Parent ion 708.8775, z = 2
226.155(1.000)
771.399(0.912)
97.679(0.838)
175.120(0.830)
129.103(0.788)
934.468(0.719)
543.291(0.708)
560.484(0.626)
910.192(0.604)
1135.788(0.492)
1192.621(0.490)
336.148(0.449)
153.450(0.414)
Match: KPEKYEVPEAAR
Certainty: 90%
Elemental formula: C63H101N17O20
Precursor error: -0.3 ppm
Matched intensity: 47%
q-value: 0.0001
Protein match: Uncharacterized protein (LtaPh_3662100, A0A640KXH3)
Species: Leishmania tarentolae
Observed mass: 1415.740 Da
Stretches of unproven order: K1-P2, E3-K4, E6-V7, P8-A11
Peak annotations: 226.155: b_2; 771.399: y_7; 175.120: y_1; 934.468: y_8; 543.291: y_5

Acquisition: The study covers Leishmania tarentolae and Trypanosoma cruzi cruzi. The digest was prepared with trypsin. Spectra from Q Exactive, fragmentation method HCD.